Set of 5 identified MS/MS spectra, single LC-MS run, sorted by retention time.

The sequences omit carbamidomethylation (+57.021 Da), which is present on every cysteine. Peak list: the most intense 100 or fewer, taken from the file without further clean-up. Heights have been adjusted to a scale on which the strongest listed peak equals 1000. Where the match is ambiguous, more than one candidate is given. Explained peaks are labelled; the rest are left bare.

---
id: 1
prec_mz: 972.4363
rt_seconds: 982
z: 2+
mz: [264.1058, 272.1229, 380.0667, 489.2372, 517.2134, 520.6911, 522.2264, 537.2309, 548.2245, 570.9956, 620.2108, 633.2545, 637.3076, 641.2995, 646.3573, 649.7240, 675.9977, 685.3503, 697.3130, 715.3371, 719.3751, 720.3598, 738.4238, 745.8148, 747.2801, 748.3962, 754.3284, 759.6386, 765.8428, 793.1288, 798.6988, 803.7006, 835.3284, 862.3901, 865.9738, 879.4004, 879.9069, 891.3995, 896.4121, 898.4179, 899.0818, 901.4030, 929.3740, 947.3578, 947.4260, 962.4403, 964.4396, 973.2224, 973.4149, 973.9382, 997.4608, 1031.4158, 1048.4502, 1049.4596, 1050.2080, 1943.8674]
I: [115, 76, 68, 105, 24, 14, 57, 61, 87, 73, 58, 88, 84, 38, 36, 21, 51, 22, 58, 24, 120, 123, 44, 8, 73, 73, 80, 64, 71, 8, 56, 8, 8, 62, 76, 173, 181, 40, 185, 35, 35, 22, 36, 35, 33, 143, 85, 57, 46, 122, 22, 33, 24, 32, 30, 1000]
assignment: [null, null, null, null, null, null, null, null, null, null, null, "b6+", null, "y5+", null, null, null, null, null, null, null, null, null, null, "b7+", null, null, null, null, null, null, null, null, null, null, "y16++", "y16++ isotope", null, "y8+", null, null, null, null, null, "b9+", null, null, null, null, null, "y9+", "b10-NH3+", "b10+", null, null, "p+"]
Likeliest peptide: GEPFDSNSITPGTEFM[+15.9949]AK
Confidence: probable, 90%

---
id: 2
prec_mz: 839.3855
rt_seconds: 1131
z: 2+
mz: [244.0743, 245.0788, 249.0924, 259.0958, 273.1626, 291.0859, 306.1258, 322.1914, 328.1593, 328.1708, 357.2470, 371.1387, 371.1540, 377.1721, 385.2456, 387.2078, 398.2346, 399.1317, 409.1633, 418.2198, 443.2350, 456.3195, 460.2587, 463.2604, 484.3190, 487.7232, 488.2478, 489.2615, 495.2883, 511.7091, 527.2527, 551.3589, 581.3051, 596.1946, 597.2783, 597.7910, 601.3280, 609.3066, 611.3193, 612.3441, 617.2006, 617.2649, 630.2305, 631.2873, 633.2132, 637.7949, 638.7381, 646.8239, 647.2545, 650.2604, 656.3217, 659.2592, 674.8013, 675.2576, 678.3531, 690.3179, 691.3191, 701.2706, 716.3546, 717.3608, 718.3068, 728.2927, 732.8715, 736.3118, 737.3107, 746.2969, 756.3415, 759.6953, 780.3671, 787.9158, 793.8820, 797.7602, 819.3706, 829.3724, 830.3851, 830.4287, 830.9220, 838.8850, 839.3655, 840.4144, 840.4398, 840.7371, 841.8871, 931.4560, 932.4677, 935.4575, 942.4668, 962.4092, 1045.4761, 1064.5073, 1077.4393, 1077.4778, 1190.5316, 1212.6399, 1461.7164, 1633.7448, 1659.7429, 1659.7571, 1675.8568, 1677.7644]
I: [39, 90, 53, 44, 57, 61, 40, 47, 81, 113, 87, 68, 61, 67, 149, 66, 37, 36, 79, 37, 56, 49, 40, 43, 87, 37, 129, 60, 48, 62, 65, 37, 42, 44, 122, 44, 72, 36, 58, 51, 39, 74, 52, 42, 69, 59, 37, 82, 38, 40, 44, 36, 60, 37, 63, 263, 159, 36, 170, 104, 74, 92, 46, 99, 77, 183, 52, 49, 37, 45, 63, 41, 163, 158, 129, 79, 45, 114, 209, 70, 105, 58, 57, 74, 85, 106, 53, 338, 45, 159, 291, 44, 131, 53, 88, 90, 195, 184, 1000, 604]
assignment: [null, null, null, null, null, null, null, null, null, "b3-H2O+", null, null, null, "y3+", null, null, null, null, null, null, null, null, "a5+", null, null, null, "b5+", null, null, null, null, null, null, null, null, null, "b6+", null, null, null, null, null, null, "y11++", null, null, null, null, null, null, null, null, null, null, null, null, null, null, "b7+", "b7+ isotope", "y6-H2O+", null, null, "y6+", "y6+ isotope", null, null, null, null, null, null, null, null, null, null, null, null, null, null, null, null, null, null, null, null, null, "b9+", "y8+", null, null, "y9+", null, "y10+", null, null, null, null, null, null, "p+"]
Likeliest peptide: ITMAAIDPEPFDDDK
Confidence: probable, 90%

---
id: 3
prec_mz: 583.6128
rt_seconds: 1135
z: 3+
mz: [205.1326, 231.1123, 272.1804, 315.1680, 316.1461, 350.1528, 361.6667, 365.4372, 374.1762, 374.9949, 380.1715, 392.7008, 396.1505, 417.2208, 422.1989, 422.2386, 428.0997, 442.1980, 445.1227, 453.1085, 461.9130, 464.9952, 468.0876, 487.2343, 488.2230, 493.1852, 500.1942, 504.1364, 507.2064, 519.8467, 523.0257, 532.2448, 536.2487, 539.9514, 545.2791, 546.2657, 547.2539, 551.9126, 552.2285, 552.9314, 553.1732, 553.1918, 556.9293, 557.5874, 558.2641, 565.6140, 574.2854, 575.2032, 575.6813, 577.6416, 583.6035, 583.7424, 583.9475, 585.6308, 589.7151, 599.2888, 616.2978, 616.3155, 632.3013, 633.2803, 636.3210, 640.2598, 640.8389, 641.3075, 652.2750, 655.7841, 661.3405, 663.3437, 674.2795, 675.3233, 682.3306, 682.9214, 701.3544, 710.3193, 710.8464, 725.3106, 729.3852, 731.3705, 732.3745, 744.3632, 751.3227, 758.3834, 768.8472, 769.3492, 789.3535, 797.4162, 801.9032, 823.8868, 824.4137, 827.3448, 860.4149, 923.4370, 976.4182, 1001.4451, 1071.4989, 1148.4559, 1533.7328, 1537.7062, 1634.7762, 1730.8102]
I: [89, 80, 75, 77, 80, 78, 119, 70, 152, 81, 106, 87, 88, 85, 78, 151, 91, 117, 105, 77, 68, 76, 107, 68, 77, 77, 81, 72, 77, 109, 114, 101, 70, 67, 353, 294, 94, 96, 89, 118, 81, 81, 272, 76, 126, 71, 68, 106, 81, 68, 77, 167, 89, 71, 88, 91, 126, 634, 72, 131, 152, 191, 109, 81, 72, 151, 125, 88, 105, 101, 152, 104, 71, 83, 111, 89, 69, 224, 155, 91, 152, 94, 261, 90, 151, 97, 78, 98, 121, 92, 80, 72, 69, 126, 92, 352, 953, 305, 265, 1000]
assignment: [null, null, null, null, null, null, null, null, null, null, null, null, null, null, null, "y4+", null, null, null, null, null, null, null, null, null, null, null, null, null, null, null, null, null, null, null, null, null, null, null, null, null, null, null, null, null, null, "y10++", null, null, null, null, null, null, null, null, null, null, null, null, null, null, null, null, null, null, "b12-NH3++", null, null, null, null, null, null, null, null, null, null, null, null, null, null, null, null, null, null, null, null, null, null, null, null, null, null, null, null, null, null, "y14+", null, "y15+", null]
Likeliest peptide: NTGSIEHTMENIFAGK
Confidence: probable, 90%

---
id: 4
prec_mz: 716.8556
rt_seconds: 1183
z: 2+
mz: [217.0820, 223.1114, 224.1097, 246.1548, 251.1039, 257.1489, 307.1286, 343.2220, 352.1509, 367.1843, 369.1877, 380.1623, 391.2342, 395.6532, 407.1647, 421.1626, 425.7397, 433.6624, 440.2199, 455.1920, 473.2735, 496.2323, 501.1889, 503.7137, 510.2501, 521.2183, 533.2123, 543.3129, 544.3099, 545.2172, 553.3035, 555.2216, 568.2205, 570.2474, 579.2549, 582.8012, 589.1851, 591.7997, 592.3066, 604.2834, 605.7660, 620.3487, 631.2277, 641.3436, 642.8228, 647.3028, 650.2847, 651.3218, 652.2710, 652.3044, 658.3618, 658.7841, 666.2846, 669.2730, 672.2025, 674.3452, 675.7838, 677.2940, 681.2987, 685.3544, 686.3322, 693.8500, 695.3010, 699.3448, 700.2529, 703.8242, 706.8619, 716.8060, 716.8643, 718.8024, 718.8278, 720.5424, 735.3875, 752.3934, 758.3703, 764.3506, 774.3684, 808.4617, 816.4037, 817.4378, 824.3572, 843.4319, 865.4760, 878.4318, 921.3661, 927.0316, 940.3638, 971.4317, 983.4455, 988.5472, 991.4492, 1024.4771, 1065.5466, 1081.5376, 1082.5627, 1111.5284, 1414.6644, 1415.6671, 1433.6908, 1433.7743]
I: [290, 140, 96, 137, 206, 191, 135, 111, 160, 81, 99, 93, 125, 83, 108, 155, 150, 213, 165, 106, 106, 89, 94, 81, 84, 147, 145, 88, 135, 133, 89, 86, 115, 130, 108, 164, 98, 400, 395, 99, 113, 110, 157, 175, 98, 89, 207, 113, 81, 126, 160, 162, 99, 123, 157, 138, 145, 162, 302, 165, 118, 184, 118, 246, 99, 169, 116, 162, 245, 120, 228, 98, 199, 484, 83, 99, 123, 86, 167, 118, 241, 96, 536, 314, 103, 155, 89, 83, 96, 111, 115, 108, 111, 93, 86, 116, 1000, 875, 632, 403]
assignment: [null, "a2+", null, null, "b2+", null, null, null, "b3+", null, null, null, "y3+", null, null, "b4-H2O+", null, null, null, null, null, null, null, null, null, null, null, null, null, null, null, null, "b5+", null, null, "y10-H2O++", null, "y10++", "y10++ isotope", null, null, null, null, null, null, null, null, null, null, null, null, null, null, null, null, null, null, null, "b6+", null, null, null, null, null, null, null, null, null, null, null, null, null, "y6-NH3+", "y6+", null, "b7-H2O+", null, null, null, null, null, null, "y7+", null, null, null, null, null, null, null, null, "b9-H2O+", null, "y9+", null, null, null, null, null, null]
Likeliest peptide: SYTSELTM[+15.9949]LPFK
Confidence: probable, 90%

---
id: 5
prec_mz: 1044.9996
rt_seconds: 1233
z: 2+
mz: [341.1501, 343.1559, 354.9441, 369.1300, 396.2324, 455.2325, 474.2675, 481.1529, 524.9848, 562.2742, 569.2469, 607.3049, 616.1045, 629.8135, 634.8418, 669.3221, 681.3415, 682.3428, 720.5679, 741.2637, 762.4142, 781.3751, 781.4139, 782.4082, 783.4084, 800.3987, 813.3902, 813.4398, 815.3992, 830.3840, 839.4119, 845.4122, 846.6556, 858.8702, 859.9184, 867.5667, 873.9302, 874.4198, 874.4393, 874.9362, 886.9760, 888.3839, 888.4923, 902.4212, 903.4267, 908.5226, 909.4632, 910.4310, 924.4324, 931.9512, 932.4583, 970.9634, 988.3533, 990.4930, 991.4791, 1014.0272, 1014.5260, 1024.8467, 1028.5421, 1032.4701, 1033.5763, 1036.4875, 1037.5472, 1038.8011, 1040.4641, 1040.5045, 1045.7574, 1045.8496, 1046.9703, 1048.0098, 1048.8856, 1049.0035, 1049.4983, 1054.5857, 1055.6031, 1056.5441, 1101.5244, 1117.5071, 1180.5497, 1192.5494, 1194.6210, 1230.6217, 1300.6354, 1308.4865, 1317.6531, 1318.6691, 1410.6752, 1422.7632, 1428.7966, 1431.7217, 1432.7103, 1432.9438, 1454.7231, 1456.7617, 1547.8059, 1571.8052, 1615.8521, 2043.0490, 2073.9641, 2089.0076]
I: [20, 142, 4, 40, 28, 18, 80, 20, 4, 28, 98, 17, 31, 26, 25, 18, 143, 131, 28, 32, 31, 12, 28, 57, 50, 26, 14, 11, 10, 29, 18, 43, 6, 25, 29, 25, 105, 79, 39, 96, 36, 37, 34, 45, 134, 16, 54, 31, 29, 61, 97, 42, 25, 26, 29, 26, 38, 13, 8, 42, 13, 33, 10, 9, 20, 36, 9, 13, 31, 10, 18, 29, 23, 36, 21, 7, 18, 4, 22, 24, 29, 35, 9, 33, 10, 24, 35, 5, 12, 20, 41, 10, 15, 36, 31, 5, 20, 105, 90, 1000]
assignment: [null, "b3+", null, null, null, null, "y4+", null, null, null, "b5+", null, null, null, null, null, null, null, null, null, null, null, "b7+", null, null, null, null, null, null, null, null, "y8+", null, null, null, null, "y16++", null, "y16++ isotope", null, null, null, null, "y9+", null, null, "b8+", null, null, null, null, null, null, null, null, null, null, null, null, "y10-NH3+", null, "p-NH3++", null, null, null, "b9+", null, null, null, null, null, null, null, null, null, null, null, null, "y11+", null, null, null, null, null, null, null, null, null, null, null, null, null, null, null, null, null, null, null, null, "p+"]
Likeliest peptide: VENPEIVQMFGGNAEGLER
Confidence: probable, 90%

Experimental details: Sample from Saccharomyces cerevisiae. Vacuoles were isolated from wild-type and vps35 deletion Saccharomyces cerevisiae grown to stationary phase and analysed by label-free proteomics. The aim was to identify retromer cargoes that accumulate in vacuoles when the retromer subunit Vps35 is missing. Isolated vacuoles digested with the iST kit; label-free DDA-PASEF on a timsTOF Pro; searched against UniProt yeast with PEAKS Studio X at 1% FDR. The peptides result from digestion with trypsin. Measurements were performed with timsTOF Pro as the instrument.